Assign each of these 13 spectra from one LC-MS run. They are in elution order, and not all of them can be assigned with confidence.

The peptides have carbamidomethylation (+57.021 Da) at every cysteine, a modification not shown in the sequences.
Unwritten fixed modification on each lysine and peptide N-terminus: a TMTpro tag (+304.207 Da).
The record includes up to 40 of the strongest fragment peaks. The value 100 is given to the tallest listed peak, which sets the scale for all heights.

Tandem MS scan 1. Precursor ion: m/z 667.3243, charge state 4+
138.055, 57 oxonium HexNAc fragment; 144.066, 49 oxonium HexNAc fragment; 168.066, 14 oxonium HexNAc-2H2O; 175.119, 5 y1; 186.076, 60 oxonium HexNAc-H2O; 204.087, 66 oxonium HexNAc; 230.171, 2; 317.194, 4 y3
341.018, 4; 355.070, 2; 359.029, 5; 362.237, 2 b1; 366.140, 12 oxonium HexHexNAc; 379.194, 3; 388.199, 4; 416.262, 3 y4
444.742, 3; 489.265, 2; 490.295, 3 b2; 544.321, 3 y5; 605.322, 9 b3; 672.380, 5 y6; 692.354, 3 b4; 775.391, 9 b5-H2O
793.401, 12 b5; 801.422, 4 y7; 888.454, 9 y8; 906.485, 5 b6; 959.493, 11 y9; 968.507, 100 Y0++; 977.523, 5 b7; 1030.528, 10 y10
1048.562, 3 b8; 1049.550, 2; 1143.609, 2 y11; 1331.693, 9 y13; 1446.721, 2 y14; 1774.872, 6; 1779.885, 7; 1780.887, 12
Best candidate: GQDSTIAASEQQVAAR and O-linked sugar of composition HexNAc2Hex2 (+730.264 Da), position not fixed by the fragments [90%]

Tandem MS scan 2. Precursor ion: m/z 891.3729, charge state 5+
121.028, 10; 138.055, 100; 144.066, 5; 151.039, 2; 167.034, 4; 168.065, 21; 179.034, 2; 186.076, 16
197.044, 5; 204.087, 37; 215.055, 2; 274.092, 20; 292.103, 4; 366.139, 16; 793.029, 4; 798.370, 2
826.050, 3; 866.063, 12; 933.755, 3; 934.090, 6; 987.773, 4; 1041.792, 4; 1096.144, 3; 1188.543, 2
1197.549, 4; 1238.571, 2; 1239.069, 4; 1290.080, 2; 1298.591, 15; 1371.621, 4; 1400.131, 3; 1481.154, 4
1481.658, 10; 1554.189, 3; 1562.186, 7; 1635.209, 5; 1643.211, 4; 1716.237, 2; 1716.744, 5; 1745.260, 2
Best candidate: not identified

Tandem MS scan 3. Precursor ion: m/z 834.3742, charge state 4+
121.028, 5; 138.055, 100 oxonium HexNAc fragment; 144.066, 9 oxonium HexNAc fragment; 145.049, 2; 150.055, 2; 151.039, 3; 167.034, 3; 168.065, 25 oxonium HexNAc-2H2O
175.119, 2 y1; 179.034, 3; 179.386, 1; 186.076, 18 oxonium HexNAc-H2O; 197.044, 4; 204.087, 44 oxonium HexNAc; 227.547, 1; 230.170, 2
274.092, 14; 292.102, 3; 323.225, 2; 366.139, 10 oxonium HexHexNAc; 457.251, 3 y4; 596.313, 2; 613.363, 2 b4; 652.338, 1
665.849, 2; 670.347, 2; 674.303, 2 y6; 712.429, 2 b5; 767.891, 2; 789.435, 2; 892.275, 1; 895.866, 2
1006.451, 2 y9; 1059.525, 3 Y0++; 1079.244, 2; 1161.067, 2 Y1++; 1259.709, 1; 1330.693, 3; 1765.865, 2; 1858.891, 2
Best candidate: GPPGVNGTQGFQGCPGQR plus an N-glycan near 1216 Da; its composition is open [90%]

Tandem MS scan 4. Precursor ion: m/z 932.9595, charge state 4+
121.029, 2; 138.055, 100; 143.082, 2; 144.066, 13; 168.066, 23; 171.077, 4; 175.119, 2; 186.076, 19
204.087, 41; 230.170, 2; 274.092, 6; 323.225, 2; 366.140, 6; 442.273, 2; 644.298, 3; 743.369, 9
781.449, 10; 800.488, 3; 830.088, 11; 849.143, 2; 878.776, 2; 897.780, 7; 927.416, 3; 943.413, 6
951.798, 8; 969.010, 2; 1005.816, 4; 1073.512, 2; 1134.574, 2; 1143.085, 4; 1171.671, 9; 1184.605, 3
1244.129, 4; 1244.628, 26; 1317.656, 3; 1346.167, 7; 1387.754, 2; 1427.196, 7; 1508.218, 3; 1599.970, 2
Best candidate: no confident match

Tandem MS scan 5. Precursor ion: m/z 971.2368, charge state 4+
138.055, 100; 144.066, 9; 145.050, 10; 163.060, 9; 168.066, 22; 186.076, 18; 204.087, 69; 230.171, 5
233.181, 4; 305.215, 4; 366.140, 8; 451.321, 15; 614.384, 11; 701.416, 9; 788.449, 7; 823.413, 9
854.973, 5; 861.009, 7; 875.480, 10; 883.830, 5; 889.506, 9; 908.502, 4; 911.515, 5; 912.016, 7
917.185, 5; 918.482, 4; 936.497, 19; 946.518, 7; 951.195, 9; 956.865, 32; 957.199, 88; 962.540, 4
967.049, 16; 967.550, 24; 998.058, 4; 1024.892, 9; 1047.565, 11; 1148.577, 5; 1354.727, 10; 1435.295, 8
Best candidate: not identified

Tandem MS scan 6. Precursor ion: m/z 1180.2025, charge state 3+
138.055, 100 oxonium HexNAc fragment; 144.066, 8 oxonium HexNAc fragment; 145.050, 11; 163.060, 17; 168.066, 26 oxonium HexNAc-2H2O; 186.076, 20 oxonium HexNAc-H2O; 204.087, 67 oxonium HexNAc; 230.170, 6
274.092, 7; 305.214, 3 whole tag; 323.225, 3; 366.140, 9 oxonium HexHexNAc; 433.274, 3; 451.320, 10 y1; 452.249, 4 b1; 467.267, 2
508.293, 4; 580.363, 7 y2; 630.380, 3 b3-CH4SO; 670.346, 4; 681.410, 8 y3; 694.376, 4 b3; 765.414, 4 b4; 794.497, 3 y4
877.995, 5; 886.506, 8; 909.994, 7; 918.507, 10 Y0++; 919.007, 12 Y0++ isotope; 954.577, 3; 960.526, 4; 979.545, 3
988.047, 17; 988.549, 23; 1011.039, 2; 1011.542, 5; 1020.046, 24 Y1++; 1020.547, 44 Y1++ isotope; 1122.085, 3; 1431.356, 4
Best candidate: M[+15.9949]LEAYNLTEK carrying about 1703 Da of N-glycan of unsettled composition [90%]

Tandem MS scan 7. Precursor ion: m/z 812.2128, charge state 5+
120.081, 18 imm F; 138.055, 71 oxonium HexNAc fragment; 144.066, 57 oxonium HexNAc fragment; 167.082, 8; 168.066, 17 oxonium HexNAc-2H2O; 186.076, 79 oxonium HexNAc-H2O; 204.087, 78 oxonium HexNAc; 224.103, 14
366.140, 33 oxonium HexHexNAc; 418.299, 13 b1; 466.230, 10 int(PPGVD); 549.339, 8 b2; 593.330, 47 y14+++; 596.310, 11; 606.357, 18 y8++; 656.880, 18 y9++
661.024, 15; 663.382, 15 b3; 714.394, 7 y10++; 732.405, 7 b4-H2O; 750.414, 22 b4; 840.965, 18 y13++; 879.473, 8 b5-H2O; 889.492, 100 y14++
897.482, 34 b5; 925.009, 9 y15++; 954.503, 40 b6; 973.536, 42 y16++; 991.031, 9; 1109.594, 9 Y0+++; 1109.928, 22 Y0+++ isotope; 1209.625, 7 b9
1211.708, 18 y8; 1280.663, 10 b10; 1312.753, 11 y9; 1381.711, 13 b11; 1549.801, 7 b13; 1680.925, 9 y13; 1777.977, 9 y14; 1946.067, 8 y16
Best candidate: IMNSFGPSAATPAPPGVDTPPPSRPEK + O-linked sugar of composition HexNAc2Hex2 (+730.264 Da) (site open) [90%]

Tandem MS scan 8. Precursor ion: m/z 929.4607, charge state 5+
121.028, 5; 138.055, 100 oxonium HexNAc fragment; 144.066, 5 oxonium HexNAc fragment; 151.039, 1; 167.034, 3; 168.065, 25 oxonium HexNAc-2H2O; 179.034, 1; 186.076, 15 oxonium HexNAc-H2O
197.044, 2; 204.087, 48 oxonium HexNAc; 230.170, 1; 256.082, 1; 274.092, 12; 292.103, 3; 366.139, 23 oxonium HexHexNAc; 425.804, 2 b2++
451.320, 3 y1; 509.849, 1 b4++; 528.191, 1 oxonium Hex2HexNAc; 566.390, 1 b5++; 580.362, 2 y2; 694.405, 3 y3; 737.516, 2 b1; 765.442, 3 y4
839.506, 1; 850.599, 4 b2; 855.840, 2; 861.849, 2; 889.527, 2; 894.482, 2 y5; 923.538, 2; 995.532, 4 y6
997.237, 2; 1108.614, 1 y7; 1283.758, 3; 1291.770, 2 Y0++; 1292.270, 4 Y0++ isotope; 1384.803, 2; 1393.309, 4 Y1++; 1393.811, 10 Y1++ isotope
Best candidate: KIPAINQTITEANEK carrying about 2061 Da of N-glycan of unsettled composition [90%]

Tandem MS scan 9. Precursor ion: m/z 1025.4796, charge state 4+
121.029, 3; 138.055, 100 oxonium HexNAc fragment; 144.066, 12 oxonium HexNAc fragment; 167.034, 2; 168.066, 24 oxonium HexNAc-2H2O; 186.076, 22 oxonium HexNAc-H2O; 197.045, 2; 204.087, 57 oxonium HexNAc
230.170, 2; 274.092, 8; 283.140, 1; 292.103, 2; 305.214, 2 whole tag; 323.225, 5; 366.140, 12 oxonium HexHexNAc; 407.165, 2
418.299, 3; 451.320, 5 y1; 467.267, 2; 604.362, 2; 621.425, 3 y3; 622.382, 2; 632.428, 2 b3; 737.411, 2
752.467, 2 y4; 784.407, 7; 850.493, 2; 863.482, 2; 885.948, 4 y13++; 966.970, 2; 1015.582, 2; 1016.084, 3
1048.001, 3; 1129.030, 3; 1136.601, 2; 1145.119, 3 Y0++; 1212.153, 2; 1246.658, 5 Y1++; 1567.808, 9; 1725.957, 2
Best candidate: TLLNASCDNMLMGIK with an N-glycan of about 1810 Da, composition not settled [90%]

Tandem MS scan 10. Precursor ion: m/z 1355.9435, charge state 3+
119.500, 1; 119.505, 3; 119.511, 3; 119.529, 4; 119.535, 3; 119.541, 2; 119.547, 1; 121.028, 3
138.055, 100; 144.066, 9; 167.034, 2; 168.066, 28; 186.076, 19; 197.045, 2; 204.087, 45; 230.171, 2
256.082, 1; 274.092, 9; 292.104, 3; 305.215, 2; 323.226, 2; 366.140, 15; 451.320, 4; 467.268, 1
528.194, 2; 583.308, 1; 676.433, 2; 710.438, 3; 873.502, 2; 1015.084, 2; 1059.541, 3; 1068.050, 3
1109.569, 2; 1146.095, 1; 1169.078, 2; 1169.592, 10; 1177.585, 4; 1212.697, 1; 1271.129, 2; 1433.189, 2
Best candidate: none found

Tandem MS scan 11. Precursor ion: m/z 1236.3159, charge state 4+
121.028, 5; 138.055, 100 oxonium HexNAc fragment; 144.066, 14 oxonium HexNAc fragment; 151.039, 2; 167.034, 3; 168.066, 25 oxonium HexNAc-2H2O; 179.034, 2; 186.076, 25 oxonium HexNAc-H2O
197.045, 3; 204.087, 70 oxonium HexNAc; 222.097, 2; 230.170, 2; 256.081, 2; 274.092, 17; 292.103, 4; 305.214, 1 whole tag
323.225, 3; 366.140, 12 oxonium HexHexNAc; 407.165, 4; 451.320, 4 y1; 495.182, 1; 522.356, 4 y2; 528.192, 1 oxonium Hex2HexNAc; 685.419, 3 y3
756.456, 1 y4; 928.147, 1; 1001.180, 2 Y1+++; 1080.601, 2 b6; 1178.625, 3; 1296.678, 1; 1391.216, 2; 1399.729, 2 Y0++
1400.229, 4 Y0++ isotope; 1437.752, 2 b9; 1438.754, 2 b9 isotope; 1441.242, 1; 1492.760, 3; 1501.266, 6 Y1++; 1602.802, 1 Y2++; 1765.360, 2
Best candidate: YELRVDLEDFENNTAYAK carrying about 2143 Da of N-glycan of unsettled composition, taking the precursor as the M+1 isotope peak [90%]

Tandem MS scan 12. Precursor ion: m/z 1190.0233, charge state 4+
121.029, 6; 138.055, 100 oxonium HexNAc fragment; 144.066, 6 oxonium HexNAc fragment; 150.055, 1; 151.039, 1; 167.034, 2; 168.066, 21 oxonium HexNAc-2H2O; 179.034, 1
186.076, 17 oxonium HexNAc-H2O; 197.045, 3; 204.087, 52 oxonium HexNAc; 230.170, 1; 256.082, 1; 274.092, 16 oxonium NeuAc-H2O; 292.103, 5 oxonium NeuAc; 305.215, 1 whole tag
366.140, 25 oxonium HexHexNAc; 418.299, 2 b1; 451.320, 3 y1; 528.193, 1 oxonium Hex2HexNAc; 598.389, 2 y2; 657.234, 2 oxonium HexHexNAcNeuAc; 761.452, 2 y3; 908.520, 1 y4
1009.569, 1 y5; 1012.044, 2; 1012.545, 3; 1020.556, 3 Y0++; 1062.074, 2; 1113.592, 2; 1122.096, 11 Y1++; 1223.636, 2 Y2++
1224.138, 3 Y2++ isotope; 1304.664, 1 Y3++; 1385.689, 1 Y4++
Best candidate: LNAENNATFYFK plus an N-glycan near 2717 Da; its composition is open [90%]

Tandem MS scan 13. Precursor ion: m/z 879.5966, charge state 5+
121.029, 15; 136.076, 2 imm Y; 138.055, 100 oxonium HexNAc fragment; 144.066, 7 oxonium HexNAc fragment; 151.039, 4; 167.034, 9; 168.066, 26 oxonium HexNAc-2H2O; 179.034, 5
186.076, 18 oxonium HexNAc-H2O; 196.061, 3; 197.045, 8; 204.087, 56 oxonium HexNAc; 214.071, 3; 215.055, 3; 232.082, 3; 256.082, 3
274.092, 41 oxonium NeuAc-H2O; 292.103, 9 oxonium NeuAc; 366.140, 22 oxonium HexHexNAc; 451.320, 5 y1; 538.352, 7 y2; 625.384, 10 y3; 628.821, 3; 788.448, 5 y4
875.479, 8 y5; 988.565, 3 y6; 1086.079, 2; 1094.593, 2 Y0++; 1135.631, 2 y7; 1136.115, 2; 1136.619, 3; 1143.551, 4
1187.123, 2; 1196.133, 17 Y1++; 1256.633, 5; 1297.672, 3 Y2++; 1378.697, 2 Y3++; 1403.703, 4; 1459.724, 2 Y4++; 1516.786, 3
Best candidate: N[+2204.7724]ETYQLFLSYSSK at M+1 [90%]
Bond coverage: 7 of 12
Protein's organism: Homo sapiens

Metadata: Sample source (organism): Homo sapiens. The sample: material: aortic valve leaflet; extract: guanidine HCl extract, glycopeptide enriched (HILIC-Z); multiplexed groups: control valve, noncalcified and calcified regions of diseased valve, pooled reference. Digestion of the proteins employed trypsin. Measured on Orbitrap Ascend (HCD).